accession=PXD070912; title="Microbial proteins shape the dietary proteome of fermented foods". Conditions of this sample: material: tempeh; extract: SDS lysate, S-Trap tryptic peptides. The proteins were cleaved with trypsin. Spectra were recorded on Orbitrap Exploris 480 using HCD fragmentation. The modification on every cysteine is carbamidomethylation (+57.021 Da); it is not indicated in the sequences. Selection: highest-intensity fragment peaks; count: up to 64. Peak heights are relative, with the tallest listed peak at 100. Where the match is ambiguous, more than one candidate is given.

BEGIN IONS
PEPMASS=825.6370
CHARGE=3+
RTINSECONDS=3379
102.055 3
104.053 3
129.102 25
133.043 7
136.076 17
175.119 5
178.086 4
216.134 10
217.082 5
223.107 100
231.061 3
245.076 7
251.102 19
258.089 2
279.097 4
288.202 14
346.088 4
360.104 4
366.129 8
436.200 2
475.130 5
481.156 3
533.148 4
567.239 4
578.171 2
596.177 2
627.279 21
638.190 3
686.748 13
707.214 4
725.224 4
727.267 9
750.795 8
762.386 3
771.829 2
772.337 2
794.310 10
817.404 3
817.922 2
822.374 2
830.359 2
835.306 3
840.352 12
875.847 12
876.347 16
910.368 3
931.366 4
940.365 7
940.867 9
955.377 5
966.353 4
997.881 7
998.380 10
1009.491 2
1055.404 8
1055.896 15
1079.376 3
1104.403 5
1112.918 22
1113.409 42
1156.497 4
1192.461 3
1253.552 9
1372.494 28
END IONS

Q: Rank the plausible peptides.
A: {"SYDDDEYSKPCCDLCMCTR": "almost certain"}

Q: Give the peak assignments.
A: Imm-E = 102.055, Imm-M = 104.053, Imm-C(cam) = 133.043, Imm-Y = 136.076, y1 = 175.119, int SK = 216.134, int DE-CO = 217.082, a2 = 223.107, int DD = 231.061, int DE = 245.076, b2 = 251.102, int PC = 258.089, int YD = 279.097, int DDD = 346.088, int DDE = 360.104, b3 = 366.129, y3 = 436.200, int DDDE = 475.130, b4 = 481.156, int PCCD = 533.148, y4 = 567.239, b5-H2O = 578.171, b5 = 596.177, y10++ = 686.748, b6-H2O = 707.214, b6 = 725.224, y5 = 727.267, y11++ = 750.795, y12++ = 794.310, y6 = 840.352, y13++ = 875.847, y13++ isotope = 876.347, y14-H2O++ = 931.366, y14++ = 940.365, y14++ isotope = 940.867, y7 = 955.377, y15++ = 997.881, y15++ isotope = 998.380, y16++ = 1055.404, y17-NH3++ = 1104.403, y17++ = 1112.918, y10 = 1372.494

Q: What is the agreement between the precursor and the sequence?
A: Against the calculated m/z of 825.6390, the error is -2.5 ppm.

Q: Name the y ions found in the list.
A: y1, y3, y4, y5, y6, y7, y10, y11, y12, y13, y14, y15, y16 and y17.

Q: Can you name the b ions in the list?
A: b2, b3, b4, b5 and b6.